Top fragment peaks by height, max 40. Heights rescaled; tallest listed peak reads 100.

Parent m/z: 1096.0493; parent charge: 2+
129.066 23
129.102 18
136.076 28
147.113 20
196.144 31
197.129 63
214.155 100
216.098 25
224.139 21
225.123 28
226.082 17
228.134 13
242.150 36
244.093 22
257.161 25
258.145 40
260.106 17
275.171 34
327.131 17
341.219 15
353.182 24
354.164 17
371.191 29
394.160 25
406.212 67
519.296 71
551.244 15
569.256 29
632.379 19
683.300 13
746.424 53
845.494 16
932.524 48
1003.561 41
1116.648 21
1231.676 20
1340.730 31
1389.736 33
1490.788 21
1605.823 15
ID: QIENTDTGTDLASVNILMQK (prob. 0.99)
Calculated mass: 2190.0838 Da
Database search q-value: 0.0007
Neutral mass: 2190.084 Da
Residues whose order the peaks leave open: Q1-I2, N4-T5, G8-T9
Annotation:
  147.113 y1
  275.171 y2
  406.212 y3
  519.296 y4
  632.379 y5
  746.424 y6
  845.494 y7
  932.524 y8
  1003.561 y9
  1116.648 y10
  1231.676 y11
  1389.736 y13
  1490.788 y14
  1605.823 y15
  242.150 b2
  371.191 b3
  129.102 y1-H2O
  257.161 y2-H2O
  258.145 y2-NH3
  224.139 b2-H2O
  225.123 b2-NH3
  353.182 b3-H2O
  354.164 b3-NH3
  569.256 b5-NH3
  683.300 b6-H2O
  214.155 a2
  216.098 internal NT
  226.082 internal EN-H2O
  228.134 internal NI
  244.093 internal EN
  260.106 internal MQ
  341.219 internal NIL

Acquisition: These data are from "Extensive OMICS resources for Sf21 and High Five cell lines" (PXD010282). Organisms in this study: Spodoptera frugiperda and Trichoplusia ni. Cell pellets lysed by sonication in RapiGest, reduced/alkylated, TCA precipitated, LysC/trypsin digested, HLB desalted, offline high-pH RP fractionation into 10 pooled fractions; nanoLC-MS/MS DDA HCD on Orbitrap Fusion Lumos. Sample conditions: strain: Sf21; material: cells; extract: tryptic peptides, high pH reversed-phase prefractionated; method: MaxQuant Andromeda peak list, HCD FTMS. The enzyme used for digestion was trypsin. These are deconvoluted peaks, so an ion of higher charge, the precursor included, can appear at its 1+ m/z.